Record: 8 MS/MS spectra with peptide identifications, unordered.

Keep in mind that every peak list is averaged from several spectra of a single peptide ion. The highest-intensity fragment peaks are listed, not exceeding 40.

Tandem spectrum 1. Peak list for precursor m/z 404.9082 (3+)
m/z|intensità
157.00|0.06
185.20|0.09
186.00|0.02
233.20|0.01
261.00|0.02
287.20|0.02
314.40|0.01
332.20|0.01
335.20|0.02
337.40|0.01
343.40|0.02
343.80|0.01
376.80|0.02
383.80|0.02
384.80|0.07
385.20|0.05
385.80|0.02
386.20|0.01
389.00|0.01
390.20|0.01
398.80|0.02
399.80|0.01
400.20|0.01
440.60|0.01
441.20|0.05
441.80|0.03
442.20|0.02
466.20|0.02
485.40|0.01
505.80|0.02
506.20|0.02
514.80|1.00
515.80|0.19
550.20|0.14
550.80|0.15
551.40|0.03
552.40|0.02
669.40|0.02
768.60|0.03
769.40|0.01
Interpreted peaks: 669.40 = y6, 335.20 = y6 2+, 768.60 = y7, 384.80 = y7 2+, 441.20 = y8 2+, 514.80 = y9 2+, 550.80 = y10 2+, 185.20 = b2, 769.40 = y7 isotope
Candidate: LAFLVGQSIHK (0.99)
Calculated mass: 1211.7026 Da
Order taken from the database: G6-K11

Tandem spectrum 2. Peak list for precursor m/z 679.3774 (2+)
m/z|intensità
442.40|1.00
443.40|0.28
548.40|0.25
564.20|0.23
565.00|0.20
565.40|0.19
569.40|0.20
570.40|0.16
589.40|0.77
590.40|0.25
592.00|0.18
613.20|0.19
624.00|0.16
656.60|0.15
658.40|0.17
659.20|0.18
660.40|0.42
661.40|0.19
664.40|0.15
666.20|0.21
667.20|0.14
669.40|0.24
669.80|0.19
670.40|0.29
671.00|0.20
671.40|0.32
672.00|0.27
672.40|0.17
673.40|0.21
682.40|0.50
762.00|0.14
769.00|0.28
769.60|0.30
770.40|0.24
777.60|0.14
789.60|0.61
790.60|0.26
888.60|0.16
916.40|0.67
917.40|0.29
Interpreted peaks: 442.40 = y4, 589.40 = y5, 660.40 = y6, 789.60 = y7, 888.60 = y8, 569.40 = b5, 769.60 = b7, 916.40 = b8, 443.40 = y4 isotope, 590.40 = y5 isotope, 661.40 = y6 isotope, 790.60 = y7 isotope, 917.40 = b8 isotope
Candidate: IVQEVEAFPAVR (0.90)
Calculated mass: 1356.7402 Da
Order taken from the database: I1-E4, P9-R12

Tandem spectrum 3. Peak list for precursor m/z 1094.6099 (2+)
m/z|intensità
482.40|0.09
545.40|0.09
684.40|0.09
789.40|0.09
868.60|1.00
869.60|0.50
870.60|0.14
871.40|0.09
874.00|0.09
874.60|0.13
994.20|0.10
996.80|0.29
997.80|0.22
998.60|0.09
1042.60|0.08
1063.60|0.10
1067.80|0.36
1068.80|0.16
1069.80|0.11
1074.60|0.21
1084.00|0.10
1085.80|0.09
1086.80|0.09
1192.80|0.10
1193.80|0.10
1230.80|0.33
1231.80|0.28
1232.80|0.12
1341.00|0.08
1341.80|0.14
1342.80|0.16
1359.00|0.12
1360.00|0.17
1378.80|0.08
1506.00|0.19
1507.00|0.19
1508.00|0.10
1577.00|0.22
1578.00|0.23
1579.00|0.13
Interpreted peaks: 545.40 = y5, 868.60 = y8, 996.80 = y9, 1067.80 = y10, 1230.80 = y11, 1359.00 = y12, 1506.00 = y13, 1577.00 = y14, 789.40 = y14 2+, 1192.80 = b11, 1341.80 = y12-NH3, 482.40 = b5-NH3, 1085.80 = prec-H2O 2+, 869.60 = y8 isotope, 997.80 = y9 isotope, 1068.80 = y10 isotope, 1231.80 = y11 isotope, 1507.00 = y13 isotope, 1578.00 = y14 isotope
Candidate: ALQEGIAFQYAKPLLAAEVR (0.90)
Calculated mass: 2187.2052 Da
Order taken from the database: A1-I6, P13-L15, A16-R20

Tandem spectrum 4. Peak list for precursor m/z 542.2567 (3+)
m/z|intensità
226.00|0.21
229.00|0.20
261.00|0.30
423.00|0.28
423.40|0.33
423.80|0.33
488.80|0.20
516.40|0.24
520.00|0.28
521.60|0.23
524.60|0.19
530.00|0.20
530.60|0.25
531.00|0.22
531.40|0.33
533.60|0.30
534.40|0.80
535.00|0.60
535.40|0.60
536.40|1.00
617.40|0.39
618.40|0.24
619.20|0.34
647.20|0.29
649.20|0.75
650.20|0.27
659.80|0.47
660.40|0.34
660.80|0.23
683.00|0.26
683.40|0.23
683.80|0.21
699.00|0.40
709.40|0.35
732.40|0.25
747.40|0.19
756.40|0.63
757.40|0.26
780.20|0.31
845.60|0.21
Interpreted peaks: 261.00 = y2, 534.40 = y5, 649.20 = y6, 780.20 = y7, 699.00 = y12 2+, 756.40 = y13 2+, 229.00 = b2, 617.40 = b5, 423.40 = b7 2+, 488.80 = b8 2+, 683.00 = b12 2+, 747.40 = y13-H2O 2+, 536.40 = prec-H2O 3+, 650.20 = y6 isotope
Candidate: IDKLM[Oxidation]LDMDGTDNK (0.99)
Calculated mass: 1623.7484 Da
Order taken from the database: K3-M5, L6-D7, G10-D12, N13-K14

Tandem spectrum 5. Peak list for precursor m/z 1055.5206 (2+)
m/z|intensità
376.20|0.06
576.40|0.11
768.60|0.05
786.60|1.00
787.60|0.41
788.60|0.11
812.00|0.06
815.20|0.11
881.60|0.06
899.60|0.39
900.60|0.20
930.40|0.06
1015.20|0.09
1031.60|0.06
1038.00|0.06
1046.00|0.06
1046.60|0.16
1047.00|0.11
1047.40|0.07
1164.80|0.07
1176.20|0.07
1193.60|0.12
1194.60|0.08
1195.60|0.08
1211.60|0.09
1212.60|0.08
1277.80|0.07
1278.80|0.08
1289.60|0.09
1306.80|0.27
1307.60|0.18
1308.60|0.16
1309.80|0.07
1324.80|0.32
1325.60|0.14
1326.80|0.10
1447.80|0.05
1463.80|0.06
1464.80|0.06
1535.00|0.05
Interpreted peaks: 376.20 = y4, 576.40 = y6, 786.60 = y8, 899.60 = y9, 1277.80 = y12, 1463.80 = y14, 1211.60 = b11, 1324.80 = b12, 1535.00 = b14, 768.60 = y8-H2O, 881.60 = y9-H2O, 930.40 = b9-NH3, 1031.60 = b10-NH3, 1193.60 = b11-H2O, 1306.80 = b12-H2O, 1046.60 = prec-H2O 2+, 787.60 = y8 isotope, 900.60 = y9 isotope, 1212.60 = b11 isotope, 1464.80 = y14 isotope
Candidate: GVVEFDGENTYLPLSIDGGK (0.90)
Calculated mass: 2109.0266 Da
Order taken from the database: G1-D6, G7-E8, N9-Y11, P13-L14, S15-I16, D17-K20

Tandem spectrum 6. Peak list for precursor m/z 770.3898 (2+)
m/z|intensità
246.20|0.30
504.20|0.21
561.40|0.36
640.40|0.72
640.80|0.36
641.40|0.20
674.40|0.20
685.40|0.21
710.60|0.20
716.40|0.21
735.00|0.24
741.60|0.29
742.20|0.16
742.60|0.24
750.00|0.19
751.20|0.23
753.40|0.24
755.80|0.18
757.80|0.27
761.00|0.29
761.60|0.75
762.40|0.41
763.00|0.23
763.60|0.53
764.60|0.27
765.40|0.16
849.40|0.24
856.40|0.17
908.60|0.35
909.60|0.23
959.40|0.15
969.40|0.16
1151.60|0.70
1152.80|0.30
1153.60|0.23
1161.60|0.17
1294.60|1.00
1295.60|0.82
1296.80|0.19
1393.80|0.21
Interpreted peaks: 246.20 = y2, 561.40 = y5, 674.40 = y6, 908.60 = y8, 1151.60 = y10, 640.40 = y11 2+, 504.20 = b4, 1294.60 = b11, 1393.80 = b12, 849.40 = b7-NH3, 1161.60 = b10-H2O, 909.60 = y8 isotope, 1295.60 = b11 isotope
Candidate: MEKDQFSLSLDVK (0.99)
Calculated mass: 1538.7650 Da
Order taken from the database: M1-E2, F6-S7, S9-D11

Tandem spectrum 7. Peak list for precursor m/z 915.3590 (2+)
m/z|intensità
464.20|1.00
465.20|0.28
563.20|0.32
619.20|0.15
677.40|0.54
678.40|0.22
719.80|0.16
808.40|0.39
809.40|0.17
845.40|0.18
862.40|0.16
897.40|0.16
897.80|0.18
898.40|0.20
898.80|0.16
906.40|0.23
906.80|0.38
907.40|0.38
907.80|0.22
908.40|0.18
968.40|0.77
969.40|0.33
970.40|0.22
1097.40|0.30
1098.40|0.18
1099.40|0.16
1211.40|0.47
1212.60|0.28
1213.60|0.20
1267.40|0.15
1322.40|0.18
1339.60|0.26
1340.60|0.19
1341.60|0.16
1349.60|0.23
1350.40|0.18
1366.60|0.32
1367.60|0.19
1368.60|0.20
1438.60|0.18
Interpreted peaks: 464.20 = y3, 563.20 = y4, 677.40 = y5, 808.40 = y6, 968.40 = y7, 1097.40 = y8, 1211.40 = y9, 1339.60 = y10, 1438.60 = y11, 719.80 = y11 2+, 619.20 = b5, 862.40 = b7, 1267.40 = b10, 1366.60 = b11, 845.40 = b7-NH3, 1349.60 = b11-NH3, 906.80 = prec-H2O 2+, 465.20 = y3 isotope, 678.40 = y5 isotope, 809.40 = y6 isotope, 969.40 = y7 isotope, 1098.40 = y8 isotope, 1212.60 = y9 isotope, 1340.60 = y10 isotope, 1350.40 = b11-NH3 isotope, 1367.60 = b11 isotope
Candidate: MMEVQNEC[Carbamidomethyl]MNVC[Carbamidomethyl]ER (0.99)
Calculated mass: 1828.7035 Da
Order taken from the database: M1-E3, C12-R14

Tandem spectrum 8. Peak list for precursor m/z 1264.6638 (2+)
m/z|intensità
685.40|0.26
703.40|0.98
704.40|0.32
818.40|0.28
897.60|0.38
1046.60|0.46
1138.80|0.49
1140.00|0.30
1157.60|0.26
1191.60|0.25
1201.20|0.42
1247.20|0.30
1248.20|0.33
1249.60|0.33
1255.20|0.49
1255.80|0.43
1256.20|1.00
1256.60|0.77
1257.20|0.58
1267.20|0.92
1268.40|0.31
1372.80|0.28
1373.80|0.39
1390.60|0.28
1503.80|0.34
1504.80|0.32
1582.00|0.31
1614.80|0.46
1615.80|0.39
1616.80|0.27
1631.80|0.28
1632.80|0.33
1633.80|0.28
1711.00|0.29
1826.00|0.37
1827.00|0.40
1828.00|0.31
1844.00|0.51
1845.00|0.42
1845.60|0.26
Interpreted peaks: 703.40 = y6, 818.40 = y7, 1046.60 = y9, 1390.60 = y12, 1503.80 = y13, 1631.80 = y14, 1844.00 = y16, 897.60 = b8, 1138.80 = b10, 1582.00 = b14, 1711.00 = b15, 1826.00 = b16, 1157.60 = y10-H2O, 1191.60 = y21-H2O 2+, 685.40 = b6 or y6-H2O, 1255.20 = prec-H2O 2+, 704.40 = y6 isotope, 1140.00 = b10 isotope, 1504.80 = y13 isotope, 1632.80 = y14 isotope, 1827.00 = b16 isotope, 1845.00 = y16 isotope
Candidate: KKLEADLVQIQSEVEDTVQEAR (0.90)
Calculated mass: 2527.3130 Da
Order taken from the database: K1-D6, L7-V8, Q11-E13, T17-R22

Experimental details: The biological source of the sample is Danio rerio. The technique used to fragment the peptides was CID. MS2 resolution: low (0.5 m/z tolerance).